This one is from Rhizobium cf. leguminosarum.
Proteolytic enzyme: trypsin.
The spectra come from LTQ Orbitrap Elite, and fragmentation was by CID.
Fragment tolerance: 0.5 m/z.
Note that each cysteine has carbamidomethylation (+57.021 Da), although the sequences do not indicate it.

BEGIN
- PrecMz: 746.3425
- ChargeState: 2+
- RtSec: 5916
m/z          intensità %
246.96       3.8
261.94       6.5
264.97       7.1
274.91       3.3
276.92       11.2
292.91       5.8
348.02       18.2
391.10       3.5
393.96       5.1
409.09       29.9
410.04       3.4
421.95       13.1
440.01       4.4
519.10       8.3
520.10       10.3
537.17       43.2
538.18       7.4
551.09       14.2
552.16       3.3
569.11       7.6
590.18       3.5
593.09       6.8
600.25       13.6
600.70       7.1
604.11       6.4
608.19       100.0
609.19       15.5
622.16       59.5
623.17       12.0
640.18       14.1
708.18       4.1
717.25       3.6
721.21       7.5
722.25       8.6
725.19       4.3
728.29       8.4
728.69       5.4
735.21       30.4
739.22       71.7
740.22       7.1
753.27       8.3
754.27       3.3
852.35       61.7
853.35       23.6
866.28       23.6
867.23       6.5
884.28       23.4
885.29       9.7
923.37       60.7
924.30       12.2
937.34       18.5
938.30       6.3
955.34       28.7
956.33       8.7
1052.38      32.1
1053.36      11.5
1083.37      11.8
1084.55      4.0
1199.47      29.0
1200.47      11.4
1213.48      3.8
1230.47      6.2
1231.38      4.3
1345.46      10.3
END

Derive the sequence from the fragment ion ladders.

A precursor at m/z 746.3425 with charge 2+ means a neutral mass of 1490.670 Da.

y series, read from the C-terminus, beginning at water plus a proton (19.018):
y2 261.94: +242.92 = a gap that may be D + K/Q, or E + N, or G + W, or R + S (this step gives no order)
y3 409.09: +147.15 = F
y4 537.17: +128.08 = K/Q
y5 608.19: +71.02 = A
y6 739.22: +131.03 = M
y7 852.35: +113.13 = L/I
y8 923.37: +71.02 = A
y9 1052.38: +129.01 = E
y10 1199.47: +147.09 = F
Final y -> MH+: 292.21 = a gap that may be E + Y (this step gives no order)

Starting from a proton (1.007), the b series reads from the N-terminus:
b2 292.91: +291.90 = a gap that may be E + Y (this step gives no order)
b3 440.01: +147.10 = F
b4 569.11: +129.10 = E
b5 640.18: +71.07 = A
b6 753.27: +113.09 = L/I
b7 884.28: +131.01 = M
b8 955.34: +71.06 = A
b9 1083.37: +128.03 = K/Q
b10 1230.47: +147.10 = F
b11 1345.46: +114.99 = D
MH+ less water exceeds the last b ion by 128.21, corresponding to K/Q

The steps fix [291.90 Da]FEALMA(K/Q)FD(K/Q), where a mass stands for residues that they leave open. L = Leu or Ile.

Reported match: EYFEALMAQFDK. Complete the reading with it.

EY accounts for the 291.90 gap (calc. 292.106).
Total: 1490.675 Da calculated, 1490.670 Da from the precursor.

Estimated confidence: 99%
Matched peaks:
261.94	y_2
264.97	a_2
274.91	b_2-H2O
292.91	b_2
391.10	y_3-H2O
409.09	y_3
410.04	y_3 M+1
421.95	b_3-H2O
440.01	b_3
519.10	y_4-H2O
520.10	y_4-NH3
537.17	y_4
538.18	y_4 M+1
551.09	b_4-H2O
552.16	b_4-H2O M+1
569.11	b_4
590.18	y_5-H2O
600.25	y_10++
608.19	y_5
609.19	y_5 M+1
622.16	b_5-H2O
623.17	b_5-H2O M+1
640.18	b_5
721.21	y_6-H2O
722.25	y_6-NH3
725.19	a_6
735.21	b_6-H2O
739.22	y_6
740.22	y_6 M+1
753.27	b_6
754.27	b_6 M+1
852.35	y_7
853.35	y_7 M+1
866.28	b_7-H2O
867.23	b_7-H2O M+1
884.28	b_7
885.29	b_7 M+1
923.37	y_8
924.30	y_8 M+1
937.34	b_8-H2O
938.30	b_8-H2O M+1
955.34	b_8
956.33	b_8 M+1
1052.38	y_9
1053.36	y_9 M+1
1083.37	b_9
1084.55	b_9 M+1
1199.47	y_10
1200.47	y_10 M+1
1213.48	b_10-NH3
1230.47	b_10
1231.38	b_10 M+1
1345.46	b_11